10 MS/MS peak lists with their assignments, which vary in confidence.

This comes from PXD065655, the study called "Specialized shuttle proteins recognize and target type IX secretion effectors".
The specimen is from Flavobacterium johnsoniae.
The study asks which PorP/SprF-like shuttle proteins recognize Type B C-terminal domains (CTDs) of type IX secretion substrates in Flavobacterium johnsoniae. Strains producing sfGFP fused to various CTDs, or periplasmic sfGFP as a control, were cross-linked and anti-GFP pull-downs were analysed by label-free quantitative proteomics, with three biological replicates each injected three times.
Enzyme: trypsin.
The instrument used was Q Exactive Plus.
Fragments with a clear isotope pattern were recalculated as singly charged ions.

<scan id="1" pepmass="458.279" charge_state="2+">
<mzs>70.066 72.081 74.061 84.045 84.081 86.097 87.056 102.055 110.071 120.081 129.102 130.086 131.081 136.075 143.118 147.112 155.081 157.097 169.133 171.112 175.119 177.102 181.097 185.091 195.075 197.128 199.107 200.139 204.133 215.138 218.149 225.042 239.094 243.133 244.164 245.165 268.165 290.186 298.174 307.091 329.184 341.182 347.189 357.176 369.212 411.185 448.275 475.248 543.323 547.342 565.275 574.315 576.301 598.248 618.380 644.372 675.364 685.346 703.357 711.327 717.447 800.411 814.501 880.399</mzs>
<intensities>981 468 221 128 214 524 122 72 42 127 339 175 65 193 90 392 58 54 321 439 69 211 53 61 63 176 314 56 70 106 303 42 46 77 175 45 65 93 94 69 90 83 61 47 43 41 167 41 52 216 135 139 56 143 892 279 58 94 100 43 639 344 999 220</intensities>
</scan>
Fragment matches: immonium P at 70.07 | immonium V at 72.08 | a1 at 74.06 | immonium K-NH3 at 84.08 | immonium L/I at 86.10 | y1-H2O at 129.10 | y1-NH3 at 130.09 | y1 at 147.11 | PV-CO internal at 169.13 | a2 at 171.11 | b2-H2O at 181.10 | PV internal at 197.13 | b2 at 199.11 | TI internal at 215.14 | PVA internal at 268.17 | b3 at 298.17 | b4 at 369.21 | y4 at 448.28 | y5 at 547.34 | y6 at 618.38 | y7 at 717.45 | y8 at 814.50
Candidate: TPVAVSTIK, very strong
Mods: none
Chemical formula: C41H74N10O13

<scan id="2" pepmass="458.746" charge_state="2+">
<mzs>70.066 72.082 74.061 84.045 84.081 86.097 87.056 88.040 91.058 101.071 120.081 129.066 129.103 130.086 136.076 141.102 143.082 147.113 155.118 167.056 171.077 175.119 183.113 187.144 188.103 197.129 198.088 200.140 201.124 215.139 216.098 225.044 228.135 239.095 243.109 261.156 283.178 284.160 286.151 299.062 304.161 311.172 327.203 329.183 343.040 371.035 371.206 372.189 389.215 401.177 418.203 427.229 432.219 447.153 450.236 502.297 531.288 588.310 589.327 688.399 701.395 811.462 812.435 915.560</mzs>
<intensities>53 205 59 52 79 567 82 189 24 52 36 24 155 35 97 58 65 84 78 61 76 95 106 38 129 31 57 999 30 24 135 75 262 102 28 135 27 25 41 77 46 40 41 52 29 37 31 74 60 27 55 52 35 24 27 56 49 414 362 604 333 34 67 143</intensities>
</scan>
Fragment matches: immonium T at 74.06 | immonium E-H2O at 84.05 | immonium L/I at 86.10 | a1 at 87.06 | y1 at 175.12 | a2 at 188.10 | b2-H2O at 198.09 | b2 at 216.10 | y2-H2O at 286.15 | y2 at 304.16 | b3-H2O at 311.17 | b3 at 329.18 | y3-NH3 at 401.18 | y3 at 418.20 | parent-NH3^2 at 450.24 | y4 at 531.29 | y5 at 588.31 | y6 at 701.40
Candidate: NTLGLNER, very strong
Mods: none
Chemical formula: C37H65N13O14

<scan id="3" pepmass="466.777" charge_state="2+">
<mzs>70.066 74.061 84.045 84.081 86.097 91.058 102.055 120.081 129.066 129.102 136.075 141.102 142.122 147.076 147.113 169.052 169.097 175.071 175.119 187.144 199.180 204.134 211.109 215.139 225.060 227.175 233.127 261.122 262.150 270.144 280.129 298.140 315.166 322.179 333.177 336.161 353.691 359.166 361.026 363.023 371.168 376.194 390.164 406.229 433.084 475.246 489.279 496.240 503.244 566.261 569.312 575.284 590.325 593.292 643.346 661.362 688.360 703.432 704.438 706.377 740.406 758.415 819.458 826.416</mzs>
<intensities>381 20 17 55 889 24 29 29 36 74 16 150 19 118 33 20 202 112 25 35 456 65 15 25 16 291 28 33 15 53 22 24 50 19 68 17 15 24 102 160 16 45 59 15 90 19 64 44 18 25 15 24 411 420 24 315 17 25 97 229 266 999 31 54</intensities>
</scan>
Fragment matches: immonium P at 70.07 | immonium E-H2O at 84.05 | immonium K-NH3 at 84.08 | immonium L/I at 86.10 | immonium E at 102.06 | y1-H2O at 129.10 | immonium Y at 136.08 | y1 at 147.11 | a2 at 199.18 | y2 at 204.13 | b2 at 227.18 | PY-CO internal at 233.13 | PY internal at 261.12 | y3-H2O at 315.17 | y3 at 333.18 | y6^2 at 353.69 | PYE internal at 390.16 | y4 at 496.24 | y5-H2O at 575.28 | y5 at 593.29 | y6-H2O at 688.36 | y6 at 706.38 | y7 at 819.46
Candidate: ILLPYEGK, weak or LLLPYEGK, weak

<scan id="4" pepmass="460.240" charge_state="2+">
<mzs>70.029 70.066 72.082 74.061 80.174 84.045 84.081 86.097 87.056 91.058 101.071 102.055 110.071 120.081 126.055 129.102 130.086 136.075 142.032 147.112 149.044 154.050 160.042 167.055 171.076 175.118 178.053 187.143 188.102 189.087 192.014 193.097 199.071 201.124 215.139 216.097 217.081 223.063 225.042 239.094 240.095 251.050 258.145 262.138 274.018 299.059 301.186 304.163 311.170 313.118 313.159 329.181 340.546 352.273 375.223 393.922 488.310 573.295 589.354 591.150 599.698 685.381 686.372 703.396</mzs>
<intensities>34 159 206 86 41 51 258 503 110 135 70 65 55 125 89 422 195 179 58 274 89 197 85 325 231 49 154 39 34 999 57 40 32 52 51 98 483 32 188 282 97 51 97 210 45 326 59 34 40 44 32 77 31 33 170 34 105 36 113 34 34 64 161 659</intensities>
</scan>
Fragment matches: immonium T at 74.06 | immonium E-H2O at 84.05 | immonium K-NH3 at 84.08 | immonium L/I at 86.10 | immonium N at 87.06 | immonium E at 102.06 | y1-H2O at 129.10 | y1-NH3 at 130.09 | y1 at 147.11 | TL-CO internal at 187.14 | NT-CO internal at 188.10 | a2 at 189.09 | b2-H2O at 199.07 | TL internal at 215.14 | NT internal at 216.10 | b2 at 217.08 | y2 at 262.14 | NTL-H2O internal at 311.17 | NTL internal at 329.18 | y3 at 375.22 | y4 at 488.31 | y5 at 589.35 | y6-H2O at 685.38 | y6-NH3 at 686.37 | y6 at 703.40
Candidate: SENTLLDK, very strong
Mods: none
Chemical formula: C38H66N10O16

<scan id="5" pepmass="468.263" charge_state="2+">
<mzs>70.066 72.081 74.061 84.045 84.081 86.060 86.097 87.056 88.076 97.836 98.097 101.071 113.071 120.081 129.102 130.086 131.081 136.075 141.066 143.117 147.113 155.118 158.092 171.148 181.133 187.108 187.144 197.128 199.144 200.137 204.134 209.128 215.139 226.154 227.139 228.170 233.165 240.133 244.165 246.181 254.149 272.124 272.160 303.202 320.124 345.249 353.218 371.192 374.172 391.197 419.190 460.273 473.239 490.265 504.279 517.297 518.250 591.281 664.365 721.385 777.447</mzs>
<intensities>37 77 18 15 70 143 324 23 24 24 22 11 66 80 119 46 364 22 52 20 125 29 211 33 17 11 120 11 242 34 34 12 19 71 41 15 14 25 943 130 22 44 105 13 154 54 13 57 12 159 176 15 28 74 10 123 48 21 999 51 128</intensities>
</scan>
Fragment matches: a1 at 74.06 | immonium E-H2O at 84.05 | immonium K-NH3 at 84.08 | immonium L/I at 86.10 | immonium F at 120.08 | y1-H2O at 129.10 | y1-NH3 at 130.09 | a2 at 131.08 | b2-H2O at 141.07 | y1 at 147.11 | a3 at 244.17 | b3-H2O at 254.15 | b3 at 272.16 | ALGE internal at 371.19 | b5 at 490.27 | y5 at 517.30 | y6 at 664.37 | y7 at 777.45
Candidate: TGLFALGEK, very strong
Mods: none
Chemical formula: C43H70N10O13

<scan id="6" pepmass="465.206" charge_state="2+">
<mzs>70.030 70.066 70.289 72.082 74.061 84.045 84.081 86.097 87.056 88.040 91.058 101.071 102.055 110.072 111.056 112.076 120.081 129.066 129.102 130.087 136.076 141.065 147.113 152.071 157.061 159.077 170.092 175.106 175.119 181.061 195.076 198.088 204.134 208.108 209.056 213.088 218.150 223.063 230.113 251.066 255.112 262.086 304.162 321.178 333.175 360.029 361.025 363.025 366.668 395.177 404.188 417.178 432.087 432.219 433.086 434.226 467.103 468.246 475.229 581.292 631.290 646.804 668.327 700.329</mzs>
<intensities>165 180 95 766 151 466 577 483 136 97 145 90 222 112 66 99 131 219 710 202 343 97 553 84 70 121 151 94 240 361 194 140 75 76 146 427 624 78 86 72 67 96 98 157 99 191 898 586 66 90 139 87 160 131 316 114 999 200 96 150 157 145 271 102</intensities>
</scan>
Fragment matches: immonium T at 74.06 | immonium K-NH3 at 84.08 | a1 at 87.06 | immonium D at 88.04 | immonium F at 120.08 | y1-H2O at 129.10 | y1-NH3 at 130.09 | y1 at 147.11 | b2-CH4SO at 198.09 | y2 at 218.15 | b2 at 262.09 | y3 at 333.18 | y4 at 434.23 | y5 at 581.29 | y6 at 668.33
Candidate: NM[+15.9949]SFTDAK, very strong
Mods: oxidation on M2
Chemical formula: C38H60N10O15S

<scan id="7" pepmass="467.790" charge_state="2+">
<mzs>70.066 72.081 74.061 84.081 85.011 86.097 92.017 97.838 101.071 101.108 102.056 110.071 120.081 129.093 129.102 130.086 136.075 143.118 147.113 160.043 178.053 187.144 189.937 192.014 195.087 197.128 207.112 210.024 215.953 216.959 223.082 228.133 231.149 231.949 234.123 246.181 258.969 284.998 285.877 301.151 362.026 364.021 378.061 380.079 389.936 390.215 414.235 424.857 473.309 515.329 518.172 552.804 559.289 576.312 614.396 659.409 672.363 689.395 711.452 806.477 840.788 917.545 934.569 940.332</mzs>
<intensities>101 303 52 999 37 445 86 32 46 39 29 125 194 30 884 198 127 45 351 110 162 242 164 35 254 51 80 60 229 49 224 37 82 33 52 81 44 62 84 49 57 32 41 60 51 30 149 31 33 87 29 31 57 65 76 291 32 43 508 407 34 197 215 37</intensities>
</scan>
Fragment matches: immonium V at 72.08 | immonium K-NH3 at 84.08 | immonium L/I at 86.10 | a1 at 101.11 | immonium F at 120.08 | y1-H2O at 129.10 | y1-NH3 at 130.09 | y1 at 147.11 | y2 at 246.18 | SVN internal at 301.15 | SVNL internal at 414.24 | y4 at 473.31 | b5-NH3 at 559.29 | b5 at 576.31 | y6 at 659.41 | b6-NH3 at 672.36 | b6 at 689.40 | y7 at 806.48 | parent at 934.57
Candidate: KFSVNLVK, very strong
Mods: none
Chemical formula: C44H75N11O11

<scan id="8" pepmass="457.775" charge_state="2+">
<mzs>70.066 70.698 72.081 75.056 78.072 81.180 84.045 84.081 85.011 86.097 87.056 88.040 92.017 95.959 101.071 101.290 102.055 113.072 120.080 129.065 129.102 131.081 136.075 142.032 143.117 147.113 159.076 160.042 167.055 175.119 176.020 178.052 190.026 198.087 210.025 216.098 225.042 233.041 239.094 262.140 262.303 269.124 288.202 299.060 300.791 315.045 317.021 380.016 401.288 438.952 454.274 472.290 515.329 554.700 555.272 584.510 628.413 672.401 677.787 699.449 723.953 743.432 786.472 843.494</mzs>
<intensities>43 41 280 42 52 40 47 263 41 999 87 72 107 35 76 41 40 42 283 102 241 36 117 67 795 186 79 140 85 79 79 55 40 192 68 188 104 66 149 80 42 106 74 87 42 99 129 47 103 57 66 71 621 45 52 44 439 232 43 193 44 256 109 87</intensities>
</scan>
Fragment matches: immonium L/I at 86.10 | immonium N at 87.06 | a2 at 101.07 | b2 at 129.07 | y1 at 175.12 | b3-H2O at 198.09 | b3 at 216.10 | b4-H2O at 269.12 | y2 at 288.20 | y3 at 401.29 | y4 at 515.33 | y5 at 628.41 | y6 at 699.45 | y7 at 786.47 | y8 at 843.49
Candidate: AGSALNLLR, very strong
Mods: none
Chemical formula: C39H71N13O12

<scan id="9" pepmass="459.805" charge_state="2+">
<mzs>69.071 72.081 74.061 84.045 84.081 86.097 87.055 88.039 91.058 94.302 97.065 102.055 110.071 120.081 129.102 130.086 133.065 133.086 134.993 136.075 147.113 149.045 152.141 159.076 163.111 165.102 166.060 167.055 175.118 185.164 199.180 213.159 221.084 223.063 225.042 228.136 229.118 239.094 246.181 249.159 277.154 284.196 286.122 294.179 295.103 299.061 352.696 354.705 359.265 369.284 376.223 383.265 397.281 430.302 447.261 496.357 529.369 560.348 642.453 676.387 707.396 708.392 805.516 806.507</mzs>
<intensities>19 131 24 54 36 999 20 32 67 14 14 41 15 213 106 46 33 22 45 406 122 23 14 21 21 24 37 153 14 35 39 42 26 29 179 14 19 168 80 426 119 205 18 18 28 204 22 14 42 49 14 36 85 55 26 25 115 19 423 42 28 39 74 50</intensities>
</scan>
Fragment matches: immonium V at 72.08 | immonium K-NH3 at 84.08 | immonium L/I at 86.10 | y1-H2O at 129.10 | y1-NH3 at 130.09 | immonium Y at 136.08 | y1 at 147.11 | LV-CO internal at 185.16 | LV internal at 213.16 | y2 at 246.18 | a2 at 249.16 | b2 at 277.15 | LVA internal at 284.20 | y3 at 359.27 | YLV internal at 376.22 | VAIV internal at 383.27 | LVAI internal at 397.28 | y4 at 430.30 | YLVA internal at 447.26 | y5 at 529.37 | b5 at 560.35 | y6 at 642.45 | y7 at 805.52
Candidate: LYLVAIVK, very strong
Mods: none
Chemical formula: C46H79N9O10

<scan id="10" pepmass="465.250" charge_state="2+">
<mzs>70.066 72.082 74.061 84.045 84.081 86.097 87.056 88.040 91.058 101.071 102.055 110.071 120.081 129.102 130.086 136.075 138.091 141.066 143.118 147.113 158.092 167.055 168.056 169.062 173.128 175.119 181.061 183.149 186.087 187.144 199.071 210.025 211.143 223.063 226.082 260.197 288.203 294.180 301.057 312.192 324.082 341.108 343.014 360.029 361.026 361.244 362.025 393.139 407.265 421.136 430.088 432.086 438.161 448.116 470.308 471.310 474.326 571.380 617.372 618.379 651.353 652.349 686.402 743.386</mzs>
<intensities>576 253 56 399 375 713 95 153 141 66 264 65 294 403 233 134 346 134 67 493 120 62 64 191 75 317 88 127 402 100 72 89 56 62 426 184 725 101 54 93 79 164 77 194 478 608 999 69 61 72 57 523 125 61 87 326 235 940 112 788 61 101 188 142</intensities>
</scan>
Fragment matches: immonium P at 70.07 | immonium T at 74.06 | immonium E-H2O at 84.05 | immonium K-NH3 at 84.08 | immonium L/I at 86.10 | immonium N at 87.06 | immonium D at 88.04 | a1 at 102.06 | y1-H2O at 129.10 | y1-NH3 at 130.09 | y1 at 147.11 | b2-H2O at 226.08 | y2 at 260.20 | PIT-H2O internal at 294.18 | PIT internal at 312.19 | b3-H2O at 341.11 | y3 at 361.24 | b4-H2O at 438.16 | y4 at 474.33 | y5 at 571.38 | y6 at 686.40
Candidate: ENDPITLK, very strong
Mods: none
Chemical formula: C40H68N10O15